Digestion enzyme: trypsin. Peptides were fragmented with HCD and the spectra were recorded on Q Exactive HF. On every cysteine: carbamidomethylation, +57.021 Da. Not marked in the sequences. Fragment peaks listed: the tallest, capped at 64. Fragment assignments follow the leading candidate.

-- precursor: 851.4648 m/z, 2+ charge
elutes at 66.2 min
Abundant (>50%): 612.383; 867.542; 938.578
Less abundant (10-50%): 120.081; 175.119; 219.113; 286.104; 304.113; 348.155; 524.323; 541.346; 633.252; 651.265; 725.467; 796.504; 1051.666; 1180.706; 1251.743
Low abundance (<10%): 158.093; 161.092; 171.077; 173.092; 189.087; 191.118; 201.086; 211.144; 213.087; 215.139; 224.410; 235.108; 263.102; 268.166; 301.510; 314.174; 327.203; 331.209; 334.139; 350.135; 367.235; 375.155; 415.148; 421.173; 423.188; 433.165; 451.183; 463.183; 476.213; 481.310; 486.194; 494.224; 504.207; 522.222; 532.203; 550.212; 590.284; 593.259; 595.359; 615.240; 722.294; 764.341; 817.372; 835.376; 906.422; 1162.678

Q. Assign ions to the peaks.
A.
y1+ 175.119
y3+ 331.209
y5+ 541.346
y6+ 612.383
y7+ 725.467
y8+ 796.504
y9+ 867.542
y10+ 938.578
y11+ 1051.666
y12+ 1180.706
y13+ 1251.743
b2+ 189.087
b3+ 304.113
b4+ 451.183
b5+ 522.222
b6+ 651.265
b7+ 764.341
b8+ 835.376
b9+ 906.422
y1-NH3+ 158.093
y5-NH3+ 524.323
y6-NH3+ 595.359
b2-H2O+ 171.077
b3-H2O+ 286.104
b5-H2O+ 504.207
b6-H2O+ 633.252
b8-H2O+ 817.372
a2+ 161.092
a4+ 423.188
a5+ 494.224
internal-AE-CO 173.092
internal-FA-CO 191.118
internal-AE 201.086
internal-PI 211.144
internal-FA 219.113
internal-DF-CO 235.108
internal-DF 263.102
internal-PIG 268.166
internal-AEI 314.174
internal-IAAA 327.203
internal-DFA 334.139
internal-FAE 348.155
internal-SDF 350.135
internal-PIGV 367.235
internal-SDFA 421.173
internal-DFAE 463.183
Imm-F 120.081

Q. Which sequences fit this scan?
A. TSDFAEIAAALAPIGVR (confidence 99%)

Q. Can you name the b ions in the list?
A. b2, b3, b4, b5, b6, b7, b8 and b9.

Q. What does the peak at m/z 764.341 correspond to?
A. Peak m/z 764.341 -> b7+: the first 7 residues (TSDFAEI), charge 1+.